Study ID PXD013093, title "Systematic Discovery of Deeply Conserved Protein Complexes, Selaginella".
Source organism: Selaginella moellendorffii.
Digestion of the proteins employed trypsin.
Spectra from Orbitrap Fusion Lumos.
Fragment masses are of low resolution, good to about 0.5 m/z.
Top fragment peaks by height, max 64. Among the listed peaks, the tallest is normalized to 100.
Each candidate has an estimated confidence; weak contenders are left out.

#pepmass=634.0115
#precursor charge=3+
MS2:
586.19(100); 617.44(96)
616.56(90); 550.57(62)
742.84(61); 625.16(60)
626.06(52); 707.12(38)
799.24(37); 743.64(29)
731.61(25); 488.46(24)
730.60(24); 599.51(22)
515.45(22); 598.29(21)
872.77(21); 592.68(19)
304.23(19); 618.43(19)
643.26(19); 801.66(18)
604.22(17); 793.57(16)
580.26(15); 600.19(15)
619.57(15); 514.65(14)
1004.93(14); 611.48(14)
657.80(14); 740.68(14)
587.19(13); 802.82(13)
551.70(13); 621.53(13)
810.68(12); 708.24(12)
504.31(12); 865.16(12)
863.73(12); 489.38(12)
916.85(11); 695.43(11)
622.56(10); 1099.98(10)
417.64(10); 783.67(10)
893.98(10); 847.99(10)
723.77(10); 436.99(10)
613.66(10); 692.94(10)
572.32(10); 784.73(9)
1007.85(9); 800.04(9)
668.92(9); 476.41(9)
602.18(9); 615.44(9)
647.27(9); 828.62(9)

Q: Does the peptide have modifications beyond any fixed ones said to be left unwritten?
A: Nope.

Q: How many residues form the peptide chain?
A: Peptide length = 18 residues.

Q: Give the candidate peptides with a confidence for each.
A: FPTLQAEVAAAAIEALER (high)

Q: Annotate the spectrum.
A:
304.23 y2
488.46 y4
550.57 b11(2+)
586.19 b12(2+)
599.51 y5-H2O
617.44 y5
618.43 y5 13C
657.80 y13(2+)
707.12 b14(2+)
730.60 y6
742.84 b15(2+)
799.24 b16(2+)
801.66 y7
828.62 y16(2+)
863.73 b17(2+)
872.77 y8

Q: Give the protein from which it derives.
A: Uncharacterized protein DL1A-1 (DL1A-1, D8SVZ5), residues 452 to 469.

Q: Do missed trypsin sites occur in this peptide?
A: Missed cleavages: none.

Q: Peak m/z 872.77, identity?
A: That's y8 at m/z 872.77, in other words the last 8 residues (AAIEALER), charge 1+.

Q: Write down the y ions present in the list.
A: y2, y4, y5, y6, y7, y8, y13 and y16.